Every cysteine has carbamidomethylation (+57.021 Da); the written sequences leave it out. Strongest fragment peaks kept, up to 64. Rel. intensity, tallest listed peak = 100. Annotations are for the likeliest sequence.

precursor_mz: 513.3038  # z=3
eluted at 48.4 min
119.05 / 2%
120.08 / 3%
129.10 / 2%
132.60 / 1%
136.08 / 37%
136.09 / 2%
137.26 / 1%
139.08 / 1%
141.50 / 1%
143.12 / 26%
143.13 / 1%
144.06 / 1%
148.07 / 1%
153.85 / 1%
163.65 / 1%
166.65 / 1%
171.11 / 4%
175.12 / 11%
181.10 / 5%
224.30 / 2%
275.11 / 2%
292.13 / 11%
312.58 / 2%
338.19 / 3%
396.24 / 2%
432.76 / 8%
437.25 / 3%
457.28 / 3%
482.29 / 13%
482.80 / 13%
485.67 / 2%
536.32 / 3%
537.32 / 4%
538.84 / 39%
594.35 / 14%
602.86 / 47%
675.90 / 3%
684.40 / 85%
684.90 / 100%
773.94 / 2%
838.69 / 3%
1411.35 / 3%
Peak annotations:
- y11 2+ isotope, 684.90
- y11 2+, 684.40
- y10 2+, 602.86
- y9 2+, 538.84
- imm. Y, 136.08
- a2, 143.12
- y10-NH3 2+, 594.35
- y8 2+ isotope, 482.80
- y8 2+, 482.29
- int YQ, 292.13
- y1, 175.12
- y7 2+, 432.76
- b2, 171.11
- y2, 338.19
- y4, 536.32
- y3, 437.25
Best hit: GLYQLVRATVVYR (confidence 0.99)
Formula: C71H116N20O18 | Calculated monoisotopic mass: 1536.8776 Da | Precursor error: +7.7 ppm | Protein: Bone morphogenetic protein 15 (BMP15, O95972) | Protein positions: 126-138 | Measured neutral mass: 1536.890 Da | Residues whose order the peaks leave open: G1-L2, R7-T9

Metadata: Organism of origin: Homo sapiens. The peptides come from proteins digested with trypsin. The method of fragmentation was HCD.